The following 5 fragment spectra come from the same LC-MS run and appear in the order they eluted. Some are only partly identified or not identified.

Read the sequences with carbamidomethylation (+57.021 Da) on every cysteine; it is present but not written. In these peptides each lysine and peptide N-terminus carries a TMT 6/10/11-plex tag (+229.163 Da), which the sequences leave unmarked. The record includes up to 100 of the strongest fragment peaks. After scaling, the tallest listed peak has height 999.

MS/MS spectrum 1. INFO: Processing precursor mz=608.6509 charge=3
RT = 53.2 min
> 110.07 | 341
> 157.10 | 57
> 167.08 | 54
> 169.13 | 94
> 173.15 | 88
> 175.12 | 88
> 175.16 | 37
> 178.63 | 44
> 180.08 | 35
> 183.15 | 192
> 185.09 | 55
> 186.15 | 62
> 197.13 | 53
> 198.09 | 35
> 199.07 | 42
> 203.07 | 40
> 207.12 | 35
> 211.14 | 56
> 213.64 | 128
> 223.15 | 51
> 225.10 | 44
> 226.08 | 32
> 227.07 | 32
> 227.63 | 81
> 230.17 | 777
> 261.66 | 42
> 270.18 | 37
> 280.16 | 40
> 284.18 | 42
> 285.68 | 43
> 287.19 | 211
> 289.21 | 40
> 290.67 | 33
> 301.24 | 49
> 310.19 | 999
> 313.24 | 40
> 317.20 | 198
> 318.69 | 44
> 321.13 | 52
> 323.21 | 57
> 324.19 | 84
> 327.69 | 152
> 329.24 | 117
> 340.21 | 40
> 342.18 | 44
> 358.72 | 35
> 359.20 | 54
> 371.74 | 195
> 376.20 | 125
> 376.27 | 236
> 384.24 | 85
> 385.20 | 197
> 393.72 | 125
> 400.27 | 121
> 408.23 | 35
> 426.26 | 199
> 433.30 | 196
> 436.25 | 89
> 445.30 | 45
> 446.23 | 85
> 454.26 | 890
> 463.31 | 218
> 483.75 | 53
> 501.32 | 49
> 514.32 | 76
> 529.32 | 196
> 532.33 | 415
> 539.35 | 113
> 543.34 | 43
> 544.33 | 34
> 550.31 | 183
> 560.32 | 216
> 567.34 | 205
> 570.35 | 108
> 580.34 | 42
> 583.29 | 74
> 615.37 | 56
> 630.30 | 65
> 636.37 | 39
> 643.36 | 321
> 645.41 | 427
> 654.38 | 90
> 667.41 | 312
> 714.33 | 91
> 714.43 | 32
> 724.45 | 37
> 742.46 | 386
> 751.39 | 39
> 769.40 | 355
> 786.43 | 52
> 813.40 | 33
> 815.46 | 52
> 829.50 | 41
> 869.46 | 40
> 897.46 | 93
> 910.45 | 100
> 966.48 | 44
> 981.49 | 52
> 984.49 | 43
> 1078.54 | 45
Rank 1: SHISDQSPLS[Phospho]SK
Match probability: 0.95
Organism: Homo sapiens
Observed mass: 1822.931 Da
Explained peaks: {"immonium H": 110.07, "int SP-CO": 157.10, "int SP-H2O": 167.08, "int PL-CO": 183.15, "int SP": 185.09, "int SD": 203.07, "int PL": 211.14, "y2-H2O(2+)": 223.15, "b2(2+)": 227.63, "tag ion": 230.17, "b3(2+)": 284.18, "a1": 289.21, "b1": 317.20, "b4-H2O(2+)": 318.69, "y4-H3PO4(2+)": 323.21, "b4(2+)": 327.69, "y5-H3PO4(2+)": 371.74, "b5-H2O(2+)": 376.20, "y1": 376.27, "b5(2+)": 385.20, "a2": 426.26, "b2-H2O": 436.25, "y2-H2O": 445.30, "b2": 454.26, "y2": 463.31, "b7-H2O(2+)": 483.75, "y3-H3PO4": 532.33, "a3": 539.35, "b3": 567.34, "y3": 630.30, "b4-H2O": 636.37, "y4-H3PO4": 645.41, "b4": 654.38, "y5-H3PO4": 742.46, "b5-H2O": 751.39, "b5": 769.40, "y6-H3PO4": 829.50, "a6": 869.46, "b6": 897.46, "b7-H2O": 966.48, "b7": 984.49}

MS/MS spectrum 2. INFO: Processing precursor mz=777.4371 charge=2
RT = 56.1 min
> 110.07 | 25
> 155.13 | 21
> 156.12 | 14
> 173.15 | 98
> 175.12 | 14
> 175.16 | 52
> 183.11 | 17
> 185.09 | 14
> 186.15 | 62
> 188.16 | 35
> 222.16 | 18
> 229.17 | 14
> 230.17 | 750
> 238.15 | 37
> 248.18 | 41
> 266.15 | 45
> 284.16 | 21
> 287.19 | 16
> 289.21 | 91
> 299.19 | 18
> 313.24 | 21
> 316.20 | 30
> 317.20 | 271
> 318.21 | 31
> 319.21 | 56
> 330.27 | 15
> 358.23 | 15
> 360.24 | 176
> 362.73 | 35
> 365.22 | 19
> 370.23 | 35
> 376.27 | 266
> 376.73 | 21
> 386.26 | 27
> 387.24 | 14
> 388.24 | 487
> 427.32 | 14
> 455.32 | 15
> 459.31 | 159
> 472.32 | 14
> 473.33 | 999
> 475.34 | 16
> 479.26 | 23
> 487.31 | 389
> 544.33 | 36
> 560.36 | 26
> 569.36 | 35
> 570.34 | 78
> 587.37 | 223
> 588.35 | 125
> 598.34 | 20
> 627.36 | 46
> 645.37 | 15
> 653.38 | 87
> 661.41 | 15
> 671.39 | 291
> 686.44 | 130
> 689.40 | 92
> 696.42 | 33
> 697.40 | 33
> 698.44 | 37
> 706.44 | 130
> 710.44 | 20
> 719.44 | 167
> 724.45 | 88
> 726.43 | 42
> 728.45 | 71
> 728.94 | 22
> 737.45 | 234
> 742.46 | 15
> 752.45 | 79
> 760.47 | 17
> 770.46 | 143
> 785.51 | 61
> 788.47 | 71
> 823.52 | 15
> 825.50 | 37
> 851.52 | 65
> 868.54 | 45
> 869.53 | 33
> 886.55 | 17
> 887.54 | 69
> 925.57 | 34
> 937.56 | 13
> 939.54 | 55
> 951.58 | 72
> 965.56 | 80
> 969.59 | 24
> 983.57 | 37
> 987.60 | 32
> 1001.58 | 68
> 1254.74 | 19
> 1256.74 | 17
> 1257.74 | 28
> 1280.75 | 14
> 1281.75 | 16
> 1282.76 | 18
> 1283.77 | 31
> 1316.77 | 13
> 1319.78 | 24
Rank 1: SAVTT[Phospho]VVNPK
Match probability: 0.70
Alternatives: SAVT[Phospho]TVVNPK (0.25)
Localization is not certain.
Organism: Homo sapiens
Observed mass: 1552.860 Da
Explained peaks (first sequence): {"tag ion": 230.17, "a1": 289.21, "b1": 317.20, "a2": 360.24, "b2-H2O": 370.23, "y1": 376.27, "b2": 388.24, "y2-H2O": 455.32, "a3": 459.31, "y2": 473.33, "b3": 487.31, "a4": 560.36, "y3-H2O": 569.36, "b4-H2O": 570.34, "y3": 587.37, "b4": 588.35, "b5-H3PO4": 671.39, "y4": 686.44, "prec-H3PO4(2+)": 728.45, "b6-H3PO4": 770.46, "y5": 785.51, "y6-H3PO4": 868.54, "b7-H3PO4": 869.53, "y7-H3PO4": 969.59, "b8-H3PO4": 983.57}

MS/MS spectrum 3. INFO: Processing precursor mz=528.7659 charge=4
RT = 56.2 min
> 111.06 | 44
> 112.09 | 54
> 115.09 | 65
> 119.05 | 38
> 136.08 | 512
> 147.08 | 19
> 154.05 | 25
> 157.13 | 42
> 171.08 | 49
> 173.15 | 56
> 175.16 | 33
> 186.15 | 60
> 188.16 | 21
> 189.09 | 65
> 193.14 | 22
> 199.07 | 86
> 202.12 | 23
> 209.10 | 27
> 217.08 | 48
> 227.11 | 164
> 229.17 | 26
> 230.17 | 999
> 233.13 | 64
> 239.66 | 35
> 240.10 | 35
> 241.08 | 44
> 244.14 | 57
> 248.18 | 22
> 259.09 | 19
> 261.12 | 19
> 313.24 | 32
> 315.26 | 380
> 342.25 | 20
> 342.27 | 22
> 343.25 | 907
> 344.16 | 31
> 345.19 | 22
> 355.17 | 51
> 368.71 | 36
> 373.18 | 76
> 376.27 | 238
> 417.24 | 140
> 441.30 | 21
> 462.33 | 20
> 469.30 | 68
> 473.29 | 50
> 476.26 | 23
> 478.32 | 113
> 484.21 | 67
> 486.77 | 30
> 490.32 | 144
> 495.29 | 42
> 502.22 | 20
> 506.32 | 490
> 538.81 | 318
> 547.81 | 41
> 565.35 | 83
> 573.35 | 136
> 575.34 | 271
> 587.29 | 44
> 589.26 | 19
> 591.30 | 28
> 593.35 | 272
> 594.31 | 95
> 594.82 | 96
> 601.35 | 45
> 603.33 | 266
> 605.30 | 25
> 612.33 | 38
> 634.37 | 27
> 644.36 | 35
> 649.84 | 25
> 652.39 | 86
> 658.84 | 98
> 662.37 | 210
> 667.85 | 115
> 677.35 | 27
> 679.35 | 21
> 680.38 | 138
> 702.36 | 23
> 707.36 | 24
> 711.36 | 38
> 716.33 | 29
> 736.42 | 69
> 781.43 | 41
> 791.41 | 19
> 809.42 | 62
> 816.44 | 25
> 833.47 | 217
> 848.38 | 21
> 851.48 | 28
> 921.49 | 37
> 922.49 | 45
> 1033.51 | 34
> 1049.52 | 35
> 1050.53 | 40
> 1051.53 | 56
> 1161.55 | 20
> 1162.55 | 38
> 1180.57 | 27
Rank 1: LYSSEESRPYT[Phospho]NK
Match probability: 0.99
Organism: Homo sapiens
Observed mass: 2111.034 Da
Explained peaks: {"immonium R-NH3": 112.09, "immonium Y": 136.08, "int SE-CO": 189.09, "int SE-H2O": 199.07, "int SE": 217.08, "tag ion": 230.17, "int PY-CO": 233.13, "int EE-H2O": 241.08, "int SR": 244.14, "int EE": 259.09, "int PY": 261.12, "a1": 315.26, "b1": 343.25, "int ESR-H2O": 355.17, "y4-H3PO4(2+)": 368.71, "int ESR": 373.18, "y1": 376.27, "y5-H3PO4(2+)": 417.24, "y2-NH3": 473.29, "a2": 478.32, "y2": 490.32, "y6-H3PO4(2+)": 495.29, "int EESR": 502.22, "b2": 506.32, "y7-H3PO4(2+)": 538.81, "a3": 565.35, "y3-H3PO4": 573.35, "b3-H2O": 575.34, "b8(2+)": 591.30, "b3": 593.35, "y8-H3PO4(2+)": 603.33, "a4": 652.39, "b4-H2O": 662.37, "y9-H3PO4(2+)": 667.85, "b4": 680.38, "y10-H3PO4(2+)": 711.36, "y4-H3PO4": 736.42, "a5": 781.43, "b5-H2O": 791.41, "b5": 809.42, "y5-H3PO4": 833.47}

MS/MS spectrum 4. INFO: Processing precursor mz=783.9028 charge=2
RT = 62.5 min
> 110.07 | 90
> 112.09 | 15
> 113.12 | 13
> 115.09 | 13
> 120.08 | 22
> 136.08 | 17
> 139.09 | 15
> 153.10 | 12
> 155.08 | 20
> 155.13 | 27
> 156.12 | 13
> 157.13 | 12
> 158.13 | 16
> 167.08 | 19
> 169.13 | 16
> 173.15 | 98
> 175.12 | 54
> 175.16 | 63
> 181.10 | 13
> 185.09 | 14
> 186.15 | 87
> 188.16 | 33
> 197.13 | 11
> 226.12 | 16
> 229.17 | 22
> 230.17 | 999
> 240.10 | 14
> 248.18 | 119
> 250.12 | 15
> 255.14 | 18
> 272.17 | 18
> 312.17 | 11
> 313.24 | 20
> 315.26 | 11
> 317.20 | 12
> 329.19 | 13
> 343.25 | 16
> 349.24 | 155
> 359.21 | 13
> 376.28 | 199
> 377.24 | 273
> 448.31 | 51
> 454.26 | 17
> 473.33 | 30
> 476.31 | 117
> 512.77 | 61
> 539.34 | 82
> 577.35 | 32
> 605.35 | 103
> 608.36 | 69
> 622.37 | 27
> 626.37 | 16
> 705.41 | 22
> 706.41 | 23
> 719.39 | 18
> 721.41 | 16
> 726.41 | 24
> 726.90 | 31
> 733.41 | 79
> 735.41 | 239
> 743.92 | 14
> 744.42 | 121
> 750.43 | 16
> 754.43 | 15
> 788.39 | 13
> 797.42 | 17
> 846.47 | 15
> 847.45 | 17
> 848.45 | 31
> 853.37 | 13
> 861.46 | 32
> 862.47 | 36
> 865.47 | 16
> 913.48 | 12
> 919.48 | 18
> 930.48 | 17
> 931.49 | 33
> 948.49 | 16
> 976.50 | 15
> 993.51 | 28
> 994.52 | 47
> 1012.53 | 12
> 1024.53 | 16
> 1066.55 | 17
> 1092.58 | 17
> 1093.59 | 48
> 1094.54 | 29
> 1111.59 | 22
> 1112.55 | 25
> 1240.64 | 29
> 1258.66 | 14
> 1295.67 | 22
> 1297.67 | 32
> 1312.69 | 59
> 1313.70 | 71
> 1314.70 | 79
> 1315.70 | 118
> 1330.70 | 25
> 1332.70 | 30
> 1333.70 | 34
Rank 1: FVEQQS[Phospho]YK
Match probability: 0.99
Organism: Homo sapiens
Observed mass: 1565.791 Da
Explained peaks: {"immonium F": 120.08, "immonium Y": 136.08, "tag ion": 230.17, "a1": 349.24, "y1": 376.28, "b1": 377.24, "a2": 448.31, "b2": 476.31, "y2": 539.34, "a3": 577.35, "b3": 605.35, "y3-H3PO4": 608.36, "a4": 705.41, "b4": 733.41, "b5": 861.46, "b6-H3PO4": 930.48, "y6-H3PO4": 993.51, "y7-H3PO4": 1092.58}

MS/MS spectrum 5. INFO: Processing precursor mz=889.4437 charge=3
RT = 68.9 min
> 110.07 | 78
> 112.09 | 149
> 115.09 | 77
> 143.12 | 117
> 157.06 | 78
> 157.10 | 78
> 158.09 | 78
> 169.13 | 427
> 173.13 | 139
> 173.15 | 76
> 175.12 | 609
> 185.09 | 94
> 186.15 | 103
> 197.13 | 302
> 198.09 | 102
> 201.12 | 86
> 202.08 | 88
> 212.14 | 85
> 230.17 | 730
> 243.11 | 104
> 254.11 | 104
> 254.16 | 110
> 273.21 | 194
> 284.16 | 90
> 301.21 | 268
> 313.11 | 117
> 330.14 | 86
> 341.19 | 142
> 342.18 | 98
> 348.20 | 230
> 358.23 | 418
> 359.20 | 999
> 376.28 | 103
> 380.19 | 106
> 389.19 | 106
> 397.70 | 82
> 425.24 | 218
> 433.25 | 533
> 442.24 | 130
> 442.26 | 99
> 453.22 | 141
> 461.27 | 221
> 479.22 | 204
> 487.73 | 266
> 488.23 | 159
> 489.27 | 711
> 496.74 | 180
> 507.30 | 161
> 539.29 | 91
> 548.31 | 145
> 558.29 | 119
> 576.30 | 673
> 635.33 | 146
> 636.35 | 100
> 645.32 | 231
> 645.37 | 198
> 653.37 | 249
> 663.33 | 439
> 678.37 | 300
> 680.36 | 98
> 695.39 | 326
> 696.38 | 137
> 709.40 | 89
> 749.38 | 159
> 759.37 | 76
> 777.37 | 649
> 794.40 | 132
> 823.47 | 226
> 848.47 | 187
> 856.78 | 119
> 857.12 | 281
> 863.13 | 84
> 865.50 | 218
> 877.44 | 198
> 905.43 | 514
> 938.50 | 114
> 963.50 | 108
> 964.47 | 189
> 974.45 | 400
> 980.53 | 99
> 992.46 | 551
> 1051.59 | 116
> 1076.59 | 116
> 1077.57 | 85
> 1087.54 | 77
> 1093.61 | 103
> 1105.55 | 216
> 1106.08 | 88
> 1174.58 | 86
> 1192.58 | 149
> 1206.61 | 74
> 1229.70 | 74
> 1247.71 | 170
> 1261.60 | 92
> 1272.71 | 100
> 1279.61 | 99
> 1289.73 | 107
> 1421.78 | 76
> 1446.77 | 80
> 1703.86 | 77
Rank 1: AGMSSNQSISSPVLDAVPRT[Phospho]PSR
Match probability: 0.99
Organism: Homo sapiens
Observed mass: 2665.309 Da
Explained peaks: {"immonium R-NH3": 112.09, "int SP-CO": 157.10, "y1-NH3": 158.09, "int PV-CO": 169.13, "int SI-CO": 173.13, "y1": 175.12, "int SP": 185.09, "int PV": 197.13, "int SI": 201.12, "int SN": 202.08, "tag ion": 230.17, "int NQ": 243.11, "int PR": 254.16, "a1": 273.21, "int SPV": 284.16, "b1": 301.21, "int SNQ": 330.14, "y3-H2O": 341.19, "y3-NH3": 342.18, "y6-H3PO4(2+)": 348.20, "b2": 358.23, "y3": 359.20, "int PVLD": 425.24, "y8-H3PO4(2+)": 433.25, "y4-H3PO4": 442.24, "a3": 461.27, "b3": 489.27, "a4": 548.31, "b4-H2O": 558.29, "b4": 576.30, "b5-H2O": 645.32, "y12-H3PO4(2+)": 645.37, "b5": 663.33, "y6-H3PO4": 695.39, "a6": 749.38, "b6-H2O": 759.37, "b6": 777.37, "prec-H3PO4(3+)": 856.78, "prec-H3PO4(3+) isotope": 857.12, "y8-H3PO4": 865.50, "a7": 877.44, "b7": 905.43, "a8": 964.47, "b8-H2O": 974.45, "y9-H3PO4": 980.53, "b8": 992.46, "b9-H2O": 1087.54, "y10-H3PO4": 1093.61, "b9": 1105.55, "b10-H2O": 1174.58, "b10": 1192.58, "b11-H2O": 1261.60, "b11": 1279.61, "y12-H3PO4": 1289.73, "b15": 1703.86}

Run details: Source species: Homo sapiens. Sample details: material: biliary tract cancer cells; strain: KKU-100; time: 15 min; extract: Fe(III)-IMAC phosphopeptide enrichment. Protease used: trypsin. The instrument used was Q Exactive.